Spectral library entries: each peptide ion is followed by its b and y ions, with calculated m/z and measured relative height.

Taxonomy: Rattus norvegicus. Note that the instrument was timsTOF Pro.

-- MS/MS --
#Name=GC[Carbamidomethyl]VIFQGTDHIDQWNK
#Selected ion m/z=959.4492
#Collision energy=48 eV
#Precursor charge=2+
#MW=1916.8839
(261.156,53) "y2"
(317.128,45) "b3"
(430.212,77) "b4"
(447.235,76) "y3"
(575.294,100) "y4"
(577.280,40) "b5"
(690.321,11) "y5"
(705.339,60) "b6"
(803.405,57) "y6"
(863.408,58) "b8"
(940.464,29) "y7"
(978.435,26) "b9"
(1055.490,62) "y8"
(1115.494,59) "b10"
(1156.538,15) "y9"
(1213.560,21) "y10"
(1341.618,8) "y11"
(1343.605,41) "b12"
(1471.663,15) "b13"
(1601.771,18) "y13"

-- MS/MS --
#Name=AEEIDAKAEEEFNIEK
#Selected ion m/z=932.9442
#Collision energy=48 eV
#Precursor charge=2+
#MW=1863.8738
(330.130,44) "b3"
(389.239,100) "y3"
(503.282,68) "y4"
(558.241,81) "b5"
(629.278,43) "b6"
(650.351,31) "y5"
(757.373,7) "b7"
(779.393,85) "y6"
(828.410,32) "b8"
(908.436,32) "y7"
(1108.516,31) "y9"
(1215.538,92) "b11"
(1362.606,9) "b12"

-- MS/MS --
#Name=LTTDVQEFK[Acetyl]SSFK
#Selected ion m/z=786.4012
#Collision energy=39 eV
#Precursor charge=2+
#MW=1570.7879
(215.139,41) "b2"
(294.181,8) "y2"
(381.213,39) "y3"
(431.214,60) "b4"
(468.245,67) "y4"
(530.282,47) "b5"
(638.351,37) "y5"
(658.341,22) "b6"
(785.419,73) "y6"
(787.383,17) "b7"
(914.462,69) "y7"
(934.452,12) "b8"
(1042.520,100) "y8"
(1104.557,3) "b9"
(1141.589,21) "y9"
(1191.589,5) "b10"
(1256.616,13) "y10"
(1357.663,14) "y11"

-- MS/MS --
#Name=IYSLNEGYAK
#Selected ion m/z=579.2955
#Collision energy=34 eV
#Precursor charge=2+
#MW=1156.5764
(218.150,36) "y2"
(277.155,17) "b2"
(364.187,34) "b3"
(381.213,12) "y3"
(438.235,16) "y4"
(567.277,6) "y5"
(591.314,8) "b5"
(681.320,63) "y6"
(777.378,23) "b7"
(794.404,37) "y7"
(881.436,100) "y8"
(940.441,15) "b8"
(1044.500,57) "y9"